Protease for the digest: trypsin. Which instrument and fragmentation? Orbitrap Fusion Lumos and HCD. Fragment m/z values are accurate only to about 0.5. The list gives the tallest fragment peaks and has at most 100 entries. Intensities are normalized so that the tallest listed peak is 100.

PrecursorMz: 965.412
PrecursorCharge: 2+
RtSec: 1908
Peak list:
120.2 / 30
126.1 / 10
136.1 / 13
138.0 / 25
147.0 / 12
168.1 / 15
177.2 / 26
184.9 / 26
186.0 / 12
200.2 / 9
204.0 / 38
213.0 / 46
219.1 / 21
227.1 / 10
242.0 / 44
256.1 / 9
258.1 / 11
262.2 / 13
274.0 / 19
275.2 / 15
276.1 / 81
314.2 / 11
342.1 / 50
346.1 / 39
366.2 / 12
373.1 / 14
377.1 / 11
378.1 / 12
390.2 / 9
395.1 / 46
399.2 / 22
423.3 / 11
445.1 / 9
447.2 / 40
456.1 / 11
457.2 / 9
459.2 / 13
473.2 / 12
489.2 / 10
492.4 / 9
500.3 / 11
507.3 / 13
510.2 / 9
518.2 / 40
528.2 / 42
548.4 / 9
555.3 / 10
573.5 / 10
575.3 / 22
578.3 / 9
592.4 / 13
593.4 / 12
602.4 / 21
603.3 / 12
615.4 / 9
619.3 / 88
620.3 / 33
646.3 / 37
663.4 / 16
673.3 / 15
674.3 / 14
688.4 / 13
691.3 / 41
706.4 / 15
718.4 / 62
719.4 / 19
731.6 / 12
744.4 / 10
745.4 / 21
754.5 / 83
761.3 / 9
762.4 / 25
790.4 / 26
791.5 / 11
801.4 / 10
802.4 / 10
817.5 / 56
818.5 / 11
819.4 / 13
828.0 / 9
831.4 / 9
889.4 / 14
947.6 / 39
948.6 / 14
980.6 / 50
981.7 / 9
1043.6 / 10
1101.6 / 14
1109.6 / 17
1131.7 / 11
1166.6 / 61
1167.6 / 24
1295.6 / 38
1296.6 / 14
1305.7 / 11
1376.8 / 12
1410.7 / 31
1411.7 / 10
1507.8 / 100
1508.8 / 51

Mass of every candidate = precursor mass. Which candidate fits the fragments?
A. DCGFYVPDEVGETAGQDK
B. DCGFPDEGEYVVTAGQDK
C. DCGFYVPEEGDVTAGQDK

Option B, DCGFPDEGEYVVTAGQDK. Matching the b and y ions to the spectrum gives 13 for A, 20 for B and 15 for C.

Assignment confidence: 99%
Annotation:
y1 147.0
y2 262.2
y3 390.2
y4 447.2
y5 518.2
y6 619.3
y7 718.4
y8 817.5
y9 980.6
y10 1109.6
y10²⁺ 555.3
y11 1166.6
y12 1295.6
y13 1410.7
y14 1507.8
y14²⁺ 754.5
y15²⁺ 828.0
b2 219.1
b3 276.1
b4 423.3
y5-H2O 500.3
b3-H2O 258.1
imm F 120.2
imm Y 136.1
y6 iso1 620.3
y7 iso1 719.4
y8 iso1 818.5
y9 iso1 981.7
y11 iso1 1167.6
y12 iso1 1296.6
y13 iso1 1411.7
y14 iso1 1508.8